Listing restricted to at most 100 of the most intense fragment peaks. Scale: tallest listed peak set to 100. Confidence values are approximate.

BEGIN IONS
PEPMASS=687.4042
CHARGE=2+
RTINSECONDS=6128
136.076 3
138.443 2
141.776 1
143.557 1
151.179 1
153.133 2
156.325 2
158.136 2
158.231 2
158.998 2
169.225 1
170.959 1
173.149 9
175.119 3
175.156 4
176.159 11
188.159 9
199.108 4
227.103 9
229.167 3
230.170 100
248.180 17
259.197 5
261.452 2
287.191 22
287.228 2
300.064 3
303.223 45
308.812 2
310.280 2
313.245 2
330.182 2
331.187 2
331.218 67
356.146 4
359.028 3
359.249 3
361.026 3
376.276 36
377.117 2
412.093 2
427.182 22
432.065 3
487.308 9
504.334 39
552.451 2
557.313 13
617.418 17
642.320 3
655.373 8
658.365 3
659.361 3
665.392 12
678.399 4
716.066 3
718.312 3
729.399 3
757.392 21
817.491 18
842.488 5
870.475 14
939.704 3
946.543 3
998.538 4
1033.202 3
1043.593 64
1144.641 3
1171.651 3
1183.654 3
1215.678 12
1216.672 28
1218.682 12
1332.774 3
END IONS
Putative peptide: (+229.16)-TPEEAIQK(+229.16), 99%
Precursor mass error: -2.1 ppm
Intensity explained: 68%
Cleavages seen: 6 of 7
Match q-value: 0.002
Source protein: Charged multivesicular body protein 4a (CHMP4A, Q9BY43)
Position in protein: 18-25
Neutral mass: 1372.794 Da
Matched peaks:
mz,ion
230.170,intact tag
331.218,b1
1043.593,y7
303.223,a1
504.334,y2
376.276,y1
427.182,internal-PEEA
757.392,b5
817.491,y5
617.418,y3
870.475,b6
557.313,b3
487.308,y2-NH3
227.103,internal-PE
842.488,a6
199.108,internal-PE-CO
998.538,b7
678.399,p-H2O(2+)
356.146,internal-PEE
946.543,y6
729.399,a5
359.249,y1-NH3

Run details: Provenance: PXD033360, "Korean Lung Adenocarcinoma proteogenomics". The biological source of the sample is Homo sapiens. The sample: material: lung tissue; clinical group: never-smoker lung adenocarcinoma without EGFR or ALK alteration; extract: tryptic peptides, high-pH reversed-phase fraction, global proteome; fraction: 5. The peptides result from digestion with trypsin. Instrument used: Q Exactive. Fragmentation used: HCD.